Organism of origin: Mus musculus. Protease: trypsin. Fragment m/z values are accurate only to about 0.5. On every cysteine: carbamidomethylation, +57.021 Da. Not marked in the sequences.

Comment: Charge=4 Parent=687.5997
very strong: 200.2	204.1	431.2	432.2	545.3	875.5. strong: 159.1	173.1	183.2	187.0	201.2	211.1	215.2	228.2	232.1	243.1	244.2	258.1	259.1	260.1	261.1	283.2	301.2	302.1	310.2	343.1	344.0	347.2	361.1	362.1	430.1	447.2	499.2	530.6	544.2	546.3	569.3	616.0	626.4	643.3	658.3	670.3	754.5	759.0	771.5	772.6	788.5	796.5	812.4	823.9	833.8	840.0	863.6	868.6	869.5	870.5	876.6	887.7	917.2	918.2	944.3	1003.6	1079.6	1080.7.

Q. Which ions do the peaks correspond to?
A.
204.1,a2+
232.1,b2+
258.1,y2-H2O+
259.1,y2-NH3+
343.1,b3-H2O+
347.2,y3+
361.1,b3+
616.0,y11++
658.3,y6-NH3+
788.5,y7+
823.9,y15++
875.5,y8+
876.6,y8+ iso1
887.7,y16++
944.3,y17++
1003.6,y9+

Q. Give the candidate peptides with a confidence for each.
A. CAELEEELKTVTNNLKSLEAQAEK 0.99

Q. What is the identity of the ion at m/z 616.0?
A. m/z 616.0 represents y11++, namely the last 11 residues (NLKSLEAQAEK), charge 2+.

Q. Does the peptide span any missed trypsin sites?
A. 2 skipped, after K9 and K16.

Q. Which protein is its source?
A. Tropomyosin alpha-1 chain (Tpm1, P58771), residues 190 to 213.